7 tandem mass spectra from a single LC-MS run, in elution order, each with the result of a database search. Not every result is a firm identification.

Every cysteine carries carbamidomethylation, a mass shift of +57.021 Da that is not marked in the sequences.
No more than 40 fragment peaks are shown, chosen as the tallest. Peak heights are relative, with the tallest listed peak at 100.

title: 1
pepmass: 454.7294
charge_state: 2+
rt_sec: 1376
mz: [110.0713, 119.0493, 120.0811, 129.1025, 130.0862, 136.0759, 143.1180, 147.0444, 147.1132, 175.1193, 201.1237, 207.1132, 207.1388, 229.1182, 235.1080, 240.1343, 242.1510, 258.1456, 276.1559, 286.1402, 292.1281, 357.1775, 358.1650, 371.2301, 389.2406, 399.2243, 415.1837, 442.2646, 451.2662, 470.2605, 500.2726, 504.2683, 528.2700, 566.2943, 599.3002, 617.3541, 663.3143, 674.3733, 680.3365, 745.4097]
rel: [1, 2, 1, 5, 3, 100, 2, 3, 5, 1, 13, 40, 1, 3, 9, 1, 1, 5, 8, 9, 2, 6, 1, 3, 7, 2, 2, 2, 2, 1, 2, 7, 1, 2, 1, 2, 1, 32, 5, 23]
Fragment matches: immonium Y = 136.0759; y1+ = 175.1193; a2+ = 201.1237; b2+ = 229.1182; y3+ = 451.2662; y4+ = 566.2943; y5-NH3+ = 663.3143; y5+ = 680.3365
Peptide matches:
  DLNDIYR, 95%
Calculated monoisotopic mass: 907.4399 Da

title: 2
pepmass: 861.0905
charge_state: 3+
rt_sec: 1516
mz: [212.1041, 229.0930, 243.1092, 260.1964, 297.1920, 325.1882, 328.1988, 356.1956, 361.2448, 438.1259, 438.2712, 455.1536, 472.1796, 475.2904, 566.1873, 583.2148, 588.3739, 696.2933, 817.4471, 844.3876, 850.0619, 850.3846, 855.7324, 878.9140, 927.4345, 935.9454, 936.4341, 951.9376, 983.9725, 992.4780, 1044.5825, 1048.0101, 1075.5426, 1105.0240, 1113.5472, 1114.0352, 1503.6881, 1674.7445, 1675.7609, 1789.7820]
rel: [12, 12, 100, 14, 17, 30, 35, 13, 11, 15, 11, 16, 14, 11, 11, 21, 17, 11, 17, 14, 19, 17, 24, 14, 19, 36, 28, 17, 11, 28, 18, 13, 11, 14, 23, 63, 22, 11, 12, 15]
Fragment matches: internal PGG = 212.1041; b3+ = 243.1092; internal NLP = 325.1882; a4+ = 328.1988; b4+ = 356.1956; internal PGGII = 438.2712; y9+ = 1075.5426; y21-NH3++ = 1105.0240; y21++ = 1113.5472; y13+ = 1503.6881; y15+ = 1674.7445; y15+ iso1 = 1675.7609
Peptide matches:
  AGNLPGGIINGNPSEDTNNLNDKEK, 60%
  something unlisted, 40%

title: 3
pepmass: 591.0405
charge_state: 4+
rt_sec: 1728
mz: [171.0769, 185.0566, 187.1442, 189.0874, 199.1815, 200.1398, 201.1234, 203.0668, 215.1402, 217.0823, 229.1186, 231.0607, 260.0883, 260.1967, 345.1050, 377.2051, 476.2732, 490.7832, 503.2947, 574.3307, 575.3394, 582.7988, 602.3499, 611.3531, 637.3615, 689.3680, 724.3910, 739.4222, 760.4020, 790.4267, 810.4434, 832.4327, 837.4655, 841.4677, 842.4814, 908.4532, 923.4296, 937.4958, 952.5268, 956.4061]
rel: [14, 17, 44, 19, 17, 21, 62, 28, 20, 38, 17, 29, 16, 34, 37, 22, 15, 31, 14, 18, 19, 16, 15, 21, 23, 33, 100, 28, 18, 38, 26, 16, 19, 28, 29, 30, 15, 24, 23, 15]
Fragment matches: a2+ = 187.1442; b2+ = 215.1402; y2+ = 260.1967; y4+ = 476.2732; y5+ = 575.3394; y7+ = 790.4267; y15++ = 908.4532; y8+ = 937.4958
Peptide matches:
  ITDTDPTHNKDWFTNVDTIK, 90%
Calculated monoisotopic mass: 2360.1285 Da

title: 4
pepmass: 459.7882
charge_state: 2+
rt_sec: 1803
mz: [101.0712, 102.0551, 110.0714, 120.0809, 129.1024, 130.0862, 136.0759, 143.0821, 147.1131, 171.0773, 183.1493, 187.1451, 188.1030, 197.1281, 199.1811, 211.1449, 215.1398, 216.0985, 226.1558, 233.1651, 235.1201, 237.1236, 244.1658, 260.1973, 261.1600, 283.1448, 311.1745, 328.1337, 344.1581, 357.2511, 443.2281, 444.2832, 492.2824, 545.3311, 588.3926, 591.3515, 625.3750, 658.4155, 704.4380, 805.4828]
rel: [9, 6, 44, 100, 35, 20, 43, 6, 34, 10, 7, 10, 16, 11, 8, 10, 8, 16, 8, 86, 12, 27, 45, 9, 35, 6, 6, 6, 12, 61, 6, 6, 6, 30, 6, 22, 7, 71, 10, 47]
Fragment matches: immonium F = 120.0809; y1-H2O+ = 129.1024; y1-NH3+ = 130.0862; y1+ = 147.1131; internal PL-CO = 183.1493; internal PL = 211.1449; a2+ = 233.1651; y2+ = 260.1973; b2+ = 261.1600; y3+ = 357.2511; y5+ = 545.3311; y6+ = 658.4155; y7+ = 805.4828
Peptide matches:
  IFISTPLK, 99%
Calculated monoisotopic mass: 917.5586 Da

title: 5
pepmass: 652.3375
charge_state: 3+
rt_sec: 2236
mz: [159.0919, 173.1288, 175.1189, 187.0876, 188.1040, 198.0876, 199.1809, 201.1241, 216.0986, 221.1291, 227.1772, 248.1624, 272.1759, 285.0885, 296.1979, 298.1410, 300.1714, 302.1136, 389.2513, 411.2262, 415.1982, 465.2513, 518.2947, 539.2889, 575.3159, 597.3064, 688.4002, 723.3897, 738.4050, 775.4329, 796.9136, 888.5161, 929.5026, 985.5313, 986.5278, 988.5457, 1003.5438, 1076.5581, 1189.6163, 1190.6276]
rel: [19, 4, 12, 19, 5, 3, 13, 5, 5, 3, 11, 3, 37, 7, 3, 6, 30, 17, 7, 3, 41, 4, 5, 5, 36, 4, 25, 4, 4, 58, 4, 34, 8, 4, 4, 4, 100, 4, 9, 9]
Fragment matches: a2+ = 188.1040; b2-H2O+ = 198.0876; b2+ = 216.0986; y13++ = 723.3897; y6+ = 738.4050; y14++ = 796.9136; y8+ = 988.5457
Peptide matches:
  NTFFGSAEIHIYSEIVK, 90%
Calculated monoisotopic mass: 1953.9836 Da
Probably co-isolated: LWDLSLGETIR (2+, m/z 651.86): y1+ = 175.1189; b2+ = 300.1714; y3+ = 389.2513; b3+ = 415.1982; y4+ = 518.2947; y5+ = 575.3159; y6+ = 688.4002; y7+ = 775.4329; y8+ = 888.5161; y9+ = 1003.5438; y10+ = 1189.6163

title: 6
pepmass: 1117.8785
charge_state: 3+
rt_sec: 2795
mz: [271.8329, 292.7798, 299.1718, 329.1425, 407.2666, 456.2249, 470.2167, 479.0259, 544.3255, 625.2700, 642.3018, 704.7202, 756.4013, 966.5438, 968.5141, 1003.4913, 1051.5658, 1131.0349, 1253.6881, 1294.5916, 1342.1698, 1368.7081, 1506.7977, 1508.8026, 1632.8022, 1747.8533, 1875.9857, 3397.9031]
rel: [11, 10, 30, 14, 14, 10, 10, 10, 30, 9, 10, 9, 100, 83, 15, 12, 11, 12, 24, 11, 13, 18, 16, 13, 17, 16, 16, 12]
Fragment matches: b3+ = 299.1718; y3+ = 407.2666; y4+ = 544.3255; y8+ = 966.5438; y17++ = 1003.4913; y11+ = 1253.6881; y12+ = 1368.7081
Peptide matches:
  NLAQELSNSFLEMQNTYDSSLPIPDHFIK, 90%
Calculated monoisotopic mass: 3350.6129 Da

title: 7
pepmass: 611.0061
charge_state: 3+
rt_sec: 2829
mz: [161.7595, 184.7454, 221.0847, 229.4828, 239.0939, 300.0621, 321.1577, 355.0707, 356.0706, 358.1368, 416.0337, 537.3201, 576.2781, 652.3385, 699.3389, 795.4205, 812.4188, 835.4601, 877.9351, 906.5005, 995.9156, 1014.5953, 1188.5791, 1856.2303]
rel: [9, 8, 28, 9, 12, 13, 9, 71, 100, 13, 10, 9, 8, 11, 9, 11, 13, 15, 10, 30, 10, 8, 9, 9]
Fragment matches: b3+ = 358.1368; b6+ = 699.3389; b7+ = 812.4188; y7+ = 835.4601; y8+ = 906.5005
Peptide matches:
  DNQILDLIASNNFILK, 90%
Calculated monoisotopic mass: 1829.9887 Da

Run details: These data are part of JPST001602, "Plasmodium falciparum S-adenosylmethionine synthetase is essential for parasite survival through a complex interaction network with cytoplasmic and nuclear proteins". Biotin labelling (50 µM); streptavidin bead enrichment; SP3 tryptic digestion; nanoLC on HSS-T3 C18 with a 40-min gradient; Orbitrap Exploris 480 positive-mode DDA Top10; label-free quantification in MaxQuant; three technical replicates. Recorded for this sample: organism: Plasmodium falciparum; strain: NF54; extract: streptavidin pull-down of biotinylated proteins; method: nanoLC-MS/MS Orbitrap Exploris 480 DDA positive mode. Enzymatic digestion was performed using trypsin. Fragmentation type: HCD.